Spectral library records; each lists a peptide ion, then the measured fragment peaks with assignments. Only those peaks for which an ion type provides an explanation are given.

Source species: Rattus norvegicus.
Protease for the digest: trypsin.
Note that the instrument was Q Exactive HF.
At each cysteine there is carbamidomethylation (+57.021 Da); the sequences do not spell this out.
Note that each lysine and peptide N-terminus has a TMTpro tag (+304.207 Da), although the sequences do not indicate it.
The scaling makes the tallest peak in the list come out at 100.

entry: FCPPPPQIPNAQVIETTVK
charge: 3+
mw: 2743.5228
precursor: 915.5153
data:
  200.10: 3  # internal AQ
  212.10: 21  # internal PN
  283.14: 26  # internal PNA
  305.21: 6  # intact tag
  323.17: 11  # internal PPQ
  411.20: 41  # internal PNAQ
  420.22: 7  # internal PPPQ
  424.29: 4  # a1
  436.26: 7  # internal PPQI
  451.32: 66  # y1
  452.28: 14  # b1
  510.27: 24  # internal PNAQV
  517.28: 18  # internal PPPPQ
  533.31: 7  # internal PPPQI
  550.39: 40  # y2
  584.32: 8  # a2
  602.37: 11  # y8-18^2
  612.31: 97  # b2
  623.35: 9  # internal PNAQVI
  630.36: 29  # internal PPPPQI
  651.44: 30  # y3
  709.37: 54  # b3
  752.48: 39  # y4
  778.42: 15  # a4
  806.42: 36  # b4
  863.52: 9  # y5-18
  875.48: 7  # a5
  881.53: 40  # y5
  903.47: 11  # b5
  976.60: 4  # y6-18
  994.61: 48  # y6
  1093.68: 15  # y7
  1100.59: 7  # a7
  1128.58: 60  # b7
  1213.67: 11  # a8
  1221.74: 6  # y8
  1241.67: 100  # b8
  1503.87: 15  # y11
  1523.80: 14  # b11
  1750.93: 8  # b13
P(correct): 99%

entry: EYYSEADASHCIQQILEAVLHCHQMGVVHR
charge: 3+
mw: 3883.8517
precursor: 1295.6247
data:
  110.07: 6  # immonium H
  175.12: 8  # y1
  312.18: 3  # y2
  411.25: 3  # y3
  434.26: 7  # b1
  567.34: 4  # y5
  597.32: 4  # b2
  698.38: 4  # y6
  760.38: 5  # b3
  826.43: 5  # y7
  963.49: 9  # y8
  976.46: 5  # b5
  1047.49: 3  # b6
  1123.52: 15  # y9
  1162.52: 13  # b7
  1233.56: 6  # b8
  1260.58: 22  # y10
  1320.59: 7  # b9
  1373.67: 18  # y11
  1429.66: 3  # a10
  1439.64: 4  # b10-18
  1457.65: 6  # b10
  1472.74: 8  # y12
  1543.77: 12  # y13
  1589.69: 9  # a11
  1617.68: 17  # b11
  1672.81: 9  # y14
  1702.77: 2  # a12
  1730.76: 9  # b12
  1785.90: 12  # y15
  1830.83: 2  # a13
  1858.82: 16  # b13
  1898.98: 5  # y16
  1958.88: 4  # a14
  1968.86: 3  # b14-18
  1986.88: 26  # b14
  2027.04: 3  # y17
  2071.97: 4  # a15
  2099.96: 17  # b15
  2155.10: 3  # y18
  2213.05: 9  # b16
  2268.19: 2  # y19
  2342.09: 15  # b17
  2413.13: 14  # b18
  2428.21: 5  # y20
  2512.20: 6  # b19
  2565.27: 4  # y21
  2625.28: 3  # b20
  2652.31: 3  # y22
  2723.34: 13  # y23
  2909.41: 4  # y25
  3125.48: 4  # y27
  3288.54: 3  # y28
  3451.61: 5  # y29
  3710.72: 7  # b29
  3884.86: 100  # parent
P(correct): 99%

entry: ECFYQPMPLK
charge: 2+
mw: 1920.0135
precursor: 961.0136
data:
  136.08: 6  # immonium Y
  305.21: 22  # intact tag
  406.26: 4  # a1
  434.26: 23  # b1
  451.32: 53  # y1
  564.40: 4  # y2
  566.29: 6  # a2
  594.29: 20  # b2
  661.46: 100  # y3
  713.36: 16  # a3
  741.36: 32  # b3
  792.50: 11  # y4
  876.42: 18  # a4
  889.55: 68  # y5
  904.42: 49  # b4
  1000.58: 15  # y6-17
  1004.48: 20  # a5
  1032.48: 83  # b5
  1129.53: 6  # b6
  1180.67: 5  # y7
  1232.58: 7  # a7
  1260.57: 22  # b7
  1470.71: 5  # b9
P(correct): 99%

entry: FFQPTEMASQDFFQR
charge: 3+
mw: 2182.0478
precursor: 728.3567
data:
  120.08: 63  # immonium F
  158.09: 3  # y1-17
  171.11: 14  # internal PT-28
  175.12: 22  # y1
  181.10: 36  # internal PT-18
  199.11: 12  # internal PT
  216.10: 4  # internal SQ
  231.10: 3  # internal TE
  276.13: 9  # internal FQ
  286.15: 8  # y2-17
  303.18: 10  # y2
  305.21: 7  # intact tag
  310.14: 27  # internal PTE-18
  328.15: 16  # internal PTE
  331.12: 7  # internal SQD
  424.29: 12  # a1
  433.22: 5  # y3-17
  450.25: 15  # y3
  452.28: 92  # b1
  459.19: 3  # internal PTEM
  571.36: 12  # a2
  580.29: 3  # y4-17
  597.31: 54  # y4
  599.35: 100  # b2
  695.31: 4  # y5-17
  699.42: 29  # a3
  710.38: 5  # b3-17
  712.34: 36  # y5
  822.39: 4  # y6-18
  823.37: 12  # y6-17
  824.46: 3  # b4
  840.40: 25  # y6
  907.50: 19  # b5-18
  910.41: 7  # y7-17
  925.51: 12  # b5
  927.43: 92  # y7
  980.46: 4  # y8-18
  981.45: 6  # y8-17
  998.47: 77  # y8
  1026.56: 4  # a6
  1036.54: 15  # b6-18
  1037.53: 5  # b6-17
  1054.55: 27  # b6
  1111.49: 7  # y9-18
  1129.51: 55  # y9
  1185.59: 4  # b7
  1240.54: 11  # y10-18
  1258.55: 38  # y10
  1359.60: 17  # y11
  1438.64: 10  # y12-18
  1456.65: 20  # y12
P(correct): 99%

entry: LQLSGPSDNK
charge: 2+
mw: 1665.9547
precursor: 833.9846
data:
  305.21: 13  # intact tag
  390.30: 9  # a1
  418.30: 22  # b1
  451.32: 9  # y1
  518.36: 2  # a2
  546.36: 25  # b2
  565.36: 19  # y2
  631.45: 5  # a3
  659.44: 17  # b3
  680.39: 5  # y3
  718.48: 2  # a4
  728.46: 2  # b4-18
  746.47: 16  # b4
  767.42: 2  # y4
  785.48: 2  # b5-18
  803.50: 10  # b5
  824.98: 4  # parent-18^2
  864.47: 16  # y5
  921.50: 23  # y6
  987.58: 2  # b7
  990.52: 2  # y7-18
  1008.53: 26  # y7
  1102.61: 16  # b8
  1121.61: 12  # y8
  1216.65: 4  # b9
  1231.66: 3  # y9-18
  1232.65: 5  # y9-17
  1249.67: 9  # y9
  1666.96: 100  # parent
P(correct): 99%

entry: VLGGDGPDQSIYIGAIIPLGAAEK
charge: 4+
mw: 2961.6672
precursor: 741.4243
data:
  136.08: 12  # immonium Y
  155.08: 3  # internal GP
  183.15: 18  # internal IP-28
  211.14: 8  # internal IP
  213.09: 5  # internal PD
  242.15: 13  # internal IGA
  249.16: 5  # internal IY-28
  268.17: 13  # internal PLG
  270.11: 6  # internal DGP
  277.15: 5  # internal IY
  305.21: 5  # intact tag
  334.18: 5  # internal YIG
  339.20: 12  # internal PLGA
  341.15: 6  # internal PDQ
  355.23: 8  # internal IGAI
  398.17: 3  # internal GPDQ
  404.28: 19  # b1
  405.21: 10  # internal YIGA
  410.24: 4  # internal PLGAA
  451.32: 37  # y1
  517.37: 20  # b2
  562.35: 8  # y2-18
  574.39: 11  # b3
  580.36: 34  # y2
  631.41: 12  # b4
  651.40: 29  # y3
  722.44: 12  # y4
  746.44: 35  # b5
  779.46: 40  # y5
  803.46: 49  # b6
  892.54: 11  # y6
  971.58: 6  # y7-18
  989.59: 100  # y7
  997.53: 9  # b8-18
  1015.54: 23  # b8
  1102.68: 10  # y8
  1125.59: 4  # b9-18
  1143.60: 14  # b9
  1212.62: 91  # b10-18
  1230.63: 54  # b10
  1325.70: 31  # b11-18
  1343.71: 15  # b11
  1488.76: 6  # b12-18
  1506.78: 10  # b12
  1658.87: 4  # b14-18
P(correct): 99%